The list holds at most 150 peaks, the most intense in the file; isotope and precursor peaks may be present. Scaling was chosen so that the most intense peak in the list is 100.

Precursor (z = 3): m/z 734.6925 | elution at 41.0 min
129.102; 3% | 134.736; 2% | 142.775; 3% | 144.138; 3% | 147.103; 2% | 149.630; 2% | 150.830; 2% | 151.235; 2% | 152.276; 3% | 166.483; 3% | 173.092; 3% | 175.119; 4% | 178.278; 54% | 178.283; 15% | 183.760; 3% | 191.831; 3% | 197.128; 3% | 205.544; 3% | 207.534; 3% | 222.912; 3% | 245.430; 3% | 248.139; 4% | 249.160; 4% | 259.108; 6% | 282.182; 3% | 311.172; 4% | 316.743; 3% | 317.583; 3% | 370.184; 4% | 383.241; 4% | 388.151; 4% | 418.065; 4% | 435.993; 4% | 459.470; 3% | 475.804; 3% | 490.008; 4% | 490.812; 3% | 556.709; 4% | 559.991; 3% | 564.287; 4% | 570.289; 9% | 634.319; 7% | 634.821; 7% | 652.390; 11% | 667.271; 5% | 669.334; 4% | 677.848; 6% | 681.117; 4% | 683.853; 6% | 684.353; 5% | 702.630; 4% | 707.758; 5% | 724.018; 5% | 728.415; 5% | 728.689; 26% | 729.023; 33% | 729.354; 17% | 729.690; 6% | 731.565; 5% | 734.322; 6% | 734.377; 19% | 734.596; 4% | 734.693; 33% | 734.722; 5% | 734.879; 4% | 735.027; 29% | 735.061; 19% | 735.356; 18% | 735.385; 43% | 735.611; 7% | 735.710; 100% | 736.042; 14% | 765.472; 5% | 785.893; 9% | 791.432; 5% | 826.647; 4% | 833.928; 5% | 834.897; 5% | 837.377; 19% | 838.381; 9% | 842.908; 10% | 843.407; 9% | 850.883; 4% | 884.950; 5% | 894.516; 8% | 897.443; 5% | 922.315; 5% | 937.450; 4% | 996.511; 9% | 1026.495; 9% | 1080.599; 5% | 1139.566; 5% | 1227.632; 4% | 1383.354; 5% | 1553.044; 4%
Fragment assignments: [(175.12, "y1"), (652.39, "y6"), (765.47, "y7"), (383.24, "y7^2"), (894.52, "y8"), (677.85, "y12^2"), (842.91, "y15^2"), (669.33, "y12-NH3^2"), (259.11, "b2-NH3"), (388.15, "b3-NH3"), (248.14, "a2"), (728.69, "prec-H2O^3"), (734.69, "prec^3"), (729.02, "prec-H2O^3+i"), (729.35, "prec-H2O^3+2i"), (729.69, "prec-H2O^3+3i"), (735.03, "prec^3+i"), (735.36, "prec^3+2i"), (843.41, "y15^2+i")]
Best match: QFELDTNQM[+15.9949]NAEIGGHILR
Confidence in the match: 90%
Molecular formula: C93H148N28O32S | Mass error: +1.0 ppm | Matched intensity: 29% | Bond coverage: 6 of 18 | Protein's organism: Bacillus subtilis

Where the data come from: The sample derives from Bacillus subtilis subsp. subtilis str. 168. Sample details: strain: 168; material: cells, soluble proteome; treatment: in-cell crosslinking with DSSO; extract: crosslinked peptides enriched by cation exchange and size exclusion chromatography. Protein cleavage by trypsin. Instrument: Orbitrap Fusion Lumos.